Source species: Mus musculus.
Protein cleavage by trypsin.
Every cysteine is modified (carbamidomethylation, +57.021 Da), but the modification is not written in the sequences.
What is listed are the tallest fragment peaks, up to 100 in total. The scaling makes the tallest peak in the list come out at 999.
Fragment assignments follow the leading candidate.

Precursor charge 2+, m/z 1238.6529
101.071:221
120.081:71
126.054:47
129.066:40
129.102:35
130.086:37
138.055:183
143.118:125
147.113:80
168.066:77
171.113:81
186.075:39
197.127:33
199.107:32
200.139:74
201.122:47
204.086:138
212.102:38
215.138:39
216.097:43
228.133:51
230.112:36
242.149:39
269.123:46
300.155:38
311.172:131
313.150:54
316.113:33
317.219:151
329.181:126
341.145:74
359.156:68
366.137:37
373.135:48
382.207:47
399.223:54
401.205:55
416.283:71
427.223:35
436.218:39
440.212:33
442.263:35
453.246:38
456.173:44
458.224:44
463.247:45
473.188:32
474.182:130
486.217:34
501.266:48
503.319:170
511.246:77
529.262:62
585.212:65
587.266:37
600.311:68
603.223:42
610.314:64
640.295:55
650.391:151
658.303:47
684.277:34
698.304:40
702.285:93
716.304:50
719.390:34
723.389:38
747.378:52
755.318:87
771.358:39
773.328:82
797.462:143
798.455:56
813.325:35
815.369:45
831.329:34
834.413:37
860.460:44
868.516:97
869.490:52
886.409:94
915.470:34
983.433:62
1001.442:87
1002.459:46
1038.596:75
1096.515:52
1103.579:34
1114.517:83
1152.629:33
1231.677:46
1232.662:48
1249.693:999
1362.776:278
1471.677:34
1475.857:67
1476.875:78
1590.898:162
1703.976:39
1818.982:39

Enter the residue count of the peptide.
The peptide is 24 residues long.

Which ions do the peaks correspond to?
147.11	y1 +K
317.22	y3 +GL
416.28	y4 +V
503.32	y5 +S
650.39	y6 +F
797.46	y7 +F
1038.60	y10 +GLA
1152.63	y11 +N
1249.69	y12 +P
1362.78	y13 +L
1475.86	y14 +I
1590.90	y15 +D
1703.98	y16 +I
1818.98	y17 +D
171.11	b2 +GI
300.16	b3 +E
401.21	b4 +T
458.22	b5 +G
529.26	b6 +A
658.30	b7 +E
773.33	b8 +D
886.41	b9 +I
1001.44	b10 +D
1114.52	b11 +I
129.10	y1-H2O
130.09	y1-NH3
1231.68	y12-H2O
1232.66	y12-NH3
440.21	b5-H2O
511.25	b6-H2O
640.30	b7-H2O
755.32	b8-H2O
983.43	b10-H2O
1096.52	b11-H2O
143.12	a2
501.27	a6
101.07	int GA-CO
129.07	int GA
212.10	int PN
230.11	int TGA
242.15	int GLA
269.12	int PNG
316.11	int AED
359.16	int ETGA
373.14	int GAED
382.21	int LPNG
453.25	int PNGLA
473.19	int EDID
600.31	int PNGLAF
120.08	F immonium

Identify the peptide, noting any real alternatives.
GIETGAEDIDILPNGLAFFSVGLK
Est. probability: 0.99
Also possible: none

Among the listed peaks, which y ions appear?
y1, y3, y4, y5, y6, y7, y10, y11, y12, y13, y14, y15, y16 and y17.

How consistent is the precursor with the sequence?
The computed m/z is 1238.6521; the error is therefore +0.6 ppm.

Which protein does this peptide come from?
Serum paraoxonase/arylesterase 2 (Pon2, Q62086), residues 47 to 70.